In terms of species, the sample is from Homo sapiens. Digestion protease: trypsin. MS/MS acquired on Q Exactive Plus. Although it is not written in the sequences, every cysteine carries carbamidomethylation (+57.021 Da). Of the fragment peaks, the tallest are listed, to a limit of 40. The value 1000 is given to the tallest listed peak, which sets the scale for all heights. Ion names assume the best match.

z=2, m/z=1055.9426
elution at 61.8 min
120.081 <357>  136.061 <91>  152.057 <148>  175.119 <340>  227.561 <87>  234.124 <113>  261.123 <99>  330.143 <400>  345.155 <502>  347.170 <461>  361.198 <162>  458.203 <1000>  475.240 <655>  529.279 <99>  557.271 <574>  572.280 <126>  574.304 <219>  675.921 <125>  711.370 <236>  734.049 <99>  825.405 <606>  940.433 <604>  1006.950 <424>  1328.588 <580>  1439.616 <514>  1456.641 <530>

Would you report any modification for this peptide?
Yes - acetylation on the N-terminus and phosphorylation on S3.

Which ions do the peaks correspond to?
175.119 = y1 +R, 361.198 = y2 +W, 475.240 = y3 +N, 574.304 = y4 +V, 711.370 = y5 +H, 825.405 = y6 +N, 940.433 = y7 +D, 1328.588 = y10 +CLD, 1456.641 = y11 +Q, 261.123 = b2 +[+42.0106]-AF, 330.143 = b3-H3PO4, 458.203 = b4-H3PO4, 557.271 = b5-H3PO4, 1439.616 = b12-H3PO4, 1006.950 = p-H3PO4 2+, 120.081 = imm. F

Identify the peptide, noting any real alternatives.
[+42.0106]-AFS[+79.9663]QVQCLDDNHVNWR
Chance of being right: 99%

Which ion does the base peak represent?
m/z 458.203: b4-H3PO4, the first 4 residues (AFSQ), charge 1+ after loss of phosphoric acid.

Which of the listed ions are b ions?
b2.

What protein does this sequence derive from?
Protein FAM83G (FAM83G, A6ND36), residues 2 to 17.

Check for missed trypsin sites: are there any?
Zero missed sites.